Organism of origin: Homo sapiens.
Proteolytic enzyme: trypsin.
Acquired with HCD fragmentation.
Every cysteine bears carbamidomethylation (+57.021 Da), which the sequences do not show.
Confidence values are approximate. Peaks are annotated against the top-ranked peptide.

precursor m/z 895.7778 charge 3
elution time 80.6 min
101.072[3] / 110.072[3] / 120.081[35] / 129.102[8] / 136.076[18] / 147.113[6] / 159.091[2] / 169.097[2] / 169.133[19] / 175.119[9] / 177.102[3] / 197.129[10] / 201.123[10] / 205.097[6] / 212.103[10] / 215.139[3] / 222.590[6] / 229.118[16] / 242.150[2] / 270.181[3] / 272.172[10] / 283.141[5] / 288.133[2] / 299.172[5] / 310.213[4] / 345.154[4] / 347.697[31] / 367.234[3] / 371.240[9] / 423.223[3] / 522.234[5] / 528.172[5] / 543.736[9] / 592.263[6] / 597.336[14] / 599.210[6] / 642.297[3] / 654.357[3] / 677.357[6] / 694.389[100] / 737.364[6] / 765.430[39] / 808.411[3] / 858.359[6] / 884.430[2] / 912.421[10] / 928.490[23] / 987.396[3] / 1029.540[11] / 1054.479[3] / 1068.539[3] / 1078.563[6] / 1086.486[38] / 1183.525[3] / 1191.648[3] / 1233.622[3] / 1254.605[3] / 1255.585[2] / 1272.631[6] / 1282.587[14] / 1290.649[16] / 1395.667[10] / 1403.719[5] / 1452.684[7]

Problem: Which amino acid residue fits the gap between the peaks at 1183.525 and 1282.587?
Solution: Observed 99.062, residue mass 99.068, matched to valine (V).

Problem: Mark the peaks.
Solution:
  175.12 y1
  272.17 y2
  371.24 y3
  597.34 y5
  299.17 y5(2+)
  694.39 y6
  347.70 y6(2+)
  765.43 y7
  928.49 y8
  1029.54 y9
  1233.62 y11
  1290.65 y12
  1403.72 y13
  543.74 b9(2+)
  1183.53 b10
  592.26 b10(2+)
  1282.59 b11
  1395.67 b12
  1452.68 b13
  677.36 y6-NH3
  1068.54 y10-H2O
  1272.63 y12-H2O
  169.10 int. AP
  169.13 int. PV-CO
  177.10 int. GF-CO
  197.13 int. PV
  201.12 int. EV-CO
  205.10 int. GF
  229.12 int. EV
  270.18 int. VLG
  310.21 int. PVL
  367.23 int. PVLG
  423.22 int. PPEV
  110.07 imm. H
  120.08 imm. F
  136.08 imm. Y

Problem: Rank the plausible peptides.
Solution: [Carbamyl]-VELNDGHFMPVLGFGTYAPPEVPR (very high)

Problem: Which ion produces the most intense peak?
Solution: At m/z 694.389 the ion is y6, which denotes the last 6 residues (PPEVPR), charge 1+.

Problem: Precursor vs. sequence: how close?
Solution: The mass error is +2.2 ppm, as the calculated m/z is 895.7758.

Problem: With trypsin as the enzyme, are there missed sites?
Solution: No missed cleavages.

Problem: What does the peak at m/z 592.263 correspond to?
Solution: That peak, m/z 592.263, is b10(2+): the first 10 residues (VELNDGHFMP), charge 2+.